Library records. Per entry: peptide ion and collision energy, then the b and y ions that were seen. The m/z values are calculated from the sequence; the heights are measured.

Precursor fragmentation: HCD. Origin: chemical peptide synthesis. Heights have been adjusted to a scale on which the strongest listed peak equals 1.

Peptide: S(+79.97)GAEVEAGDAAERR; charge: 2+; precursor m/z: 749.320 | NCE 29
296.064 0.05 b3
331.220 0.18 y2
423.215 0.22 y8²⁺
425.107 0.07 b4
487.736 0.13 y9²⁺
537.270 0.29 y10²⁺
601.792 0.20 y11²⁺
602.337 0.38 y5
637.310 0.14 y12²⁺
665.821 1.00 y13²⁺
774.385 0.05 y7
845.422 0.08 y8
896.303 0.05 b9
974.465 0.05 y9

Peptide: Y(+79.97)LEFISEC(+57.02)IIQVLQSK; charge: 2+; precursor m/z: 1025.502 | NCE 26
147.113 0.03 y1
234.145 0.11 y2
357.121 0.44 b2
362.203 0.12 y3
475.287 0.34 y4
486.164 0.26 b3
574.356 0.13 y5
633.232 0.33 b4
702.414 0.17 y6
746.316 0.22 b5
815.499 0.17 y7
928.583 0.05 y8
1088.613 0.25 y9
1217.656 0.20 y10
1235.505 0.06 b9
1304.688 1.00 y11
1417.772 0.28 y12
1564.840 0.16 y13

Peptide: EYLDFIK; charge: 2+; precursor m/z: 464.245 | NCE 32
147.113 0.44 y1
260.197 0.35 y2
293.113 0.04 b2
318.192 0.06 y5²⁺
407.265 0.43 y3
522.292 1.00 y4
635.376 0.76 y5
798.440 0.07 y6

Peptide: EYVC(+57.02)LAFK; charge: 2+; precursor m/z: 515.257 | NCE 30
147.113 0.36 y1
293.113 0.11 b2
294.181 0.32 y2
319.670 0.11 y5²⁺
365.218 0.31 y3
369.204 0.11 y6²⁺
450.736 0.02 y7²⁺
478.302 0.28 y4
638.333 1.00 y5
737.401 0.74 y6
900.465 0.04 y7

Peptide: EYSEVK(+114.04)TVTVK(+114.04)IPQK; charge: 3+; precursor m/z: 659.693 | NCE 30
147.113 0.09 y1
275.171 0.07 y2
293.113 0.11 b2
364.227 0.03 y5²⁺
372.224 1.00 y3
380.145 0.03 b3
413.761 0.10 y6²⁺
464.285 0.07 y7²⁺
485.308 0.26 y4
509.188 0.03 b4
513.819 0.01 y8²⁺
564.343 0.01 y9²⁺
608.256 0.03 b5
685.412 0.21 y10²⁺
727.446 0.43 y5
734.946 0.12 y11²⁺
799.467 0.02 y12²⁺
826.515 0.26 y6
842.983 0.13 y13²⁺
850.394 0.01 b6
924.515 0.01 y14²⁺
927.562 0.61 y7
951.442 0.02 b7
1026.631 0.13 y8
1127.678 0.15 y9
1369.816 0.02 y10

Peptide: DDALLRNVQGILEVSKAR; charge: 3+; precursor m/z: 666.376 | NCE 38
175.119 0.25 y1
231.061 0.44 b2
231.145 0.03 y4²⁺
246.156 0.09 y2
280.679 0.06 y5²⁺
302.098 0.48 b3
345.201 0.06 y6²⁺
374.251 0.12 y3
399.709 0.03 b7²⁺
401.743 0.14 y7²⁺
415.182 0.12 b4
449.243 0.05 b8²⁺
458.285 0.01 y8²⁺
461.283 0.52 y4
486.795 0.01 y9²⁺
513.272 0.02 b9²⁺
528.266 0.03 b5
541.783 0.11 b10²⁺
560.352 0.72 y5
684.367 0.08 b6
689.394 0.93 y6
735.431 0.11 y13²⁺
791.973 0.30 y14²⁺
798.410 0.28 b7
802.478 1.00 y7
848.515 0.20 y15²⁺
884.034 0.15 y16²⁺
897.479 0.19 b8
915.562 0.08 y8
941.547 0.01 y17²⁺
972.584 0.36 y9
1025.537 0.11 b9
1082.559 0.55 b10
1100.642 0.07 y10
1195.643 0.13 b11
1308.727 0.01 b12

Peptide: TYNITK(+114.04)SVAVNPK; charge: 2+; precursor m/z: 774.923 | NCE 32
147.113 0.12 y1
244.166 0.66 y2
265.118 0.56 b2
358.208 0.54 y3
379.161 0.75 b3
457.277 0.19 y4
478.780 0.06 y8²⁺
492.245 0.13 b4
528.314 0.31 y5
529.304 0.26 y9²⁺
585.846 0.12 y10²⁺
593.293 0.07 b5
627.382 0.19 y6
642.867 0.06 y11²⁺
714.414 0.77 y7
835.431 0.06 b6
956.552 0.44 y8
1057.600 1.00 y9
1170.684 0.29 y10
1284.727 0.29 y11
1305.680 0.06 b11

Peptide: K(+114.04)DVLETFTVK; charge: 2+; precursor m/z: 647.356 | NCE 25
147.113 0.21 y1
246.181 0.14 y2
347.229 0.18 y3
358.172 0.52 b2
457.241 0.58 b3
494.297 0.13 y4
524.769 0.04 b8²⁺
570.325 0.30 b4
595.345 0.40 y5
699.367 0.22 b5
724.388 0.56 y6
800.415 0.08 b6
837.472 0.96 y7
936.540 1.00 y8
947.483 0.13 b7
1048.531 0.12 b8
1051.567 0.42 y9
1147.599 0.18 b9

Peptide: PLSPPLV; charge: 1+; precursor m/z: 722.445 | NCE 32
211.144 0.06 b2
231.170 0.02 y2
298.176 0.04 b3
328.223 0.14 y3
395.229 0.08 b4
425.276 1.00 y4
512.308 0.11 y5
605.366 0.04 b6

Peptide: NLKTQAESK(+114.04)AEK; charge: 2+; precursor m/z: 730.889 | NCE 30
147.113 0.25 y1
228.134 0.30 b2
276.155 0.08 y2
347.193 0.11 y3
356.229 0.23 b3
457.277 0.16 b4
617.325 0.66 y10²⁺
656.373 0.12 b6
673.867 0.27 y11²⁺
676.362 0.17 y5
805.405 0.14 y6
876.442 0.27 y7
1004.501 0.39 y8
1105.548 1.00 y9
1114.585 0.07 b9
1233.643 0.16 y10

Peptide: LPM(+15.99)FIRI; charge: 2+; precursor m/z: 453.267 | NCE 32
211.144 0.03 b2
288.203 0.04 y2
348.199 0.01 y5²⁺
387.720 0.02 b6²⁺
396.725 1.00 y6²⁺
401.287 0.05 y3
548.355 0.28 y4
695.391 0.24 y5
792.444 0.11 y6

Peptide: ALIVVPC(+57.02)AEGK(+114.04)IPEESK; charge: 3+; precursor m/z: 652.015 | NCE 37
147.113 0.07 y1
185.128 0.39 b2
234.145 0.17 y2
298.213 0.22 b3
363.187 0.09 y3
397.281 0.05 b4
492.230 0.04 y4
589.283 1.00 y5
681.322 0.04 y11²⁺
702.367 0.15 y6
729.848 0.27 y12²⁺
779.383 0.04 y13²⁺
944.505 0.04 y7
1001.526 0.14 y8
1130.569 0.07 y9
1201.606 0.13 y10
1361.637 0.05 y11
1458.689 0.06 y12